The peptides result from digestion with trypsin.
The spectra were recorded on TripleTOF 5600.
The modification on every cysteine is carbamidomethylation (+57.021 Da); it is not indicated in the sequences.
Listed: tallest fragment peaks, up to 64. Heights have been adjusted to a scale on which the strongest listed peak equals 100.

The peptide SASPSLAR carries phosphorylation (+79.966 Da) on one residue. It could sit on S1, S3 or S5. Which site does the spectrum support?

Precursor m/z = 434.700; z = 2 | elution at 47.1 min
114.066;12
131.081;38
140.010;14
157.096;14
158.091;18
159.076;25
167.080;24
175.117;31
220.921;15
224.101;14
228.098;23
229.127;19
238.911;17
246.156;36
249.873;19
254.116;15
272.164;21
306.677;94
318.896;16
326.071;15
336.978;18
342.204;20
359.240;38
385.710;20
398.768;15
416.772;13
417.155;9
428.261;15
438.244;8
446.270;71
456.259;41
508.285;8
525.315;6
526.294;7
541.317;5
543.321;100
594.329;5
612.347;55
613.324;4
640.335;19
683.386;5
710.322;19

The site turns out to be S3: SAS[+79.9663]PSLAR. S3, not S1, is consistent with b2 at 159.076 and y6 at 710.322. Supporting ion data: y5²⁺ at 272.164, y4 at 446.270 and y5 at 543.321. Fit: S3, not S5.

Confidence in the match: almost certain
Fragment ions:
* 131.081 = a2
* 158.091 = y1-NH3
* 159.076 = b2
* 175.117 = y1
* 228.098 = b3-H3PO4
* 229.127 = y2-NH3
* 246.156 = y2
* 272.164 = y5²⁺
* 306.677 = y6-H3PO4²⁺
* 326.071 = b3
* 359.240 = y3
* 385.710 = parent-H3PO4²⁺
* 428.261 = y4-H2O
* 446.270 = y4
* 525.315 = y5-H2O
* 526.294 = y5-NH3
* 543.321 = y5
* 612.347 = y6-H3PO4
* 683.386 = y7-H3PO4
* 710.322 = y6